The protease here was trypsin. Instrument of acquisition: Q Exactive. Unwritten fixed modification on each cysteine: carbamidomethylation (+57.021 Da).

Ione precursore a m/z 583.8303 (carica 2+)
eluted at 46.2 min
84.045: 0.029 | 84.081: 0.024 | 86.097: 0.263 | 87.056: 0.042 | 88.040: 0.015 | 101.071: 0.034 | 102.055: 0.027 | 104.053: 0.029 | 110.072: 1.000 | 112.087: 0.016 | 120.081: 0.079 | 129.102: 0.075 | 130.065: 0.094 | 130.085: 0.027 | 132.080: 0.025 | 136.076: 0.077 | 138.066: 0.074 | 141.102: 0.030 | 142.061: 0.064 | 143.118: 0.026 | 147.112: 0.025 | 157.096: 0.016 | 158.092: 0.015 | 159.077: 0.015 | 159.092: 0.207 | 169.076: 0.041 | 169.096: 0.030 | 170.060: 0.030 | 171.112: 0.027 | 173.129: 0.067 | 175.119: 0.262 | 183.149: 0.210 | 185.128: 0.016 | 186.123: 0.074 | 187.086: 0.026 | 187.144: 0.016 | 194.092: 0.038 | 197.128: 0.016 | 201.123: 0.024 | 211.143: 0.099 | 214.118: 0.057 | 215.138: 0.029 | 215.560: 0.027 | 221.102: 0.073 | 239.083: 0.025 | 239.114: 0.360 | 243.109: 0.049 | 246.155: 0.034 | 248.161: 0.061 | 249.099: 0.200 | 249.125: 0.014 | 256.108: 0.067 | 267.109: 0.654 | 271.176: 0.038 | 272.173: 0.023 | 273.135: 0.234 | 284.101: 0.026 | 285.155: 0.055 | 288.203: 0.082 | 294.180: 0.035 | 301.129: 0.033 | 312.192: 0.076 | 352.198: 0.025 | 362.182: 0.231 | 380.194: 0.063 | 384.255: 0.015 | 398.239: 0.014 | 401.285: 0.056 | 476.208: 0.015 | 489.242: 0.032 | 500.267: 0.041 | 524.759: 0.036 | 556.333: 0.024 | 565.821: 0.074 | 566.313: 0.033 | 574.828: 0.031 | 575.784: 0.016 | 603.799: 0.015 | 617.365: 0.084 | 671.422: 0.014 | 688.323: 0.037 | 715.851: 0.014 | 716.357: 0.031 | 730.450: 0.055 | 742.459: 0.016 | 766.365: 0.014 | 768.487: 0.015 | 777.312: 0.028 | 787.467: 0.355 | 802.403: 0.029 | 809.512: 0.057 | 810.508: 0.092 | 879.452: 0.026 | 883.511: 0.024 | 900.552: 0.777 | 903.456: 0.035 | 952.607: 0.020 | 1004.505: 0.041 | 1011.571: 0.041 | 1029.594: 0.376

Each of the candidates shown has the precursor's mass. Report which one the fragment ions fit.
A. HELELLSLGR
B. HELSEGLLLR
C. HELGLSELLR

Option C: HELGLSELLR. In terms of matched b and y ions, the counts are 6 for A, 10 for B and 12 for C.

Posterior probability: 0.99
Matched peaks:
- y1, 175.119
- y2, 288.203
- y3, 401.285
- y5, 617.365
- y6, 730.450
- y7, 787.467
- y8, 900.552
- y9, 1029.594
- b2, 267.109
- b3, 380.194
- b7, 766.365
- b8, 879.452
- y1-NH3, 158.092
- y2-NH3, 271.176
- y3-NH3, 384.255
- y9-H2O, 1011.571
- b2-H2O, 249.099
- b3-H2O, 362.182
- a2, 239.114
- a3, 352.198
- precursor-H2O 2+, 574.828
- int. LG-CO, 143.118
- int. LG, 171.112
- int. LS-CO, 173.129
- int. LS, 201.123
- imm. E-H2O, 84.045
- imm. L/I, 86.097
- imm. E, 102.055
- imm. H, 110.072
- imm. R-NH3, 112.087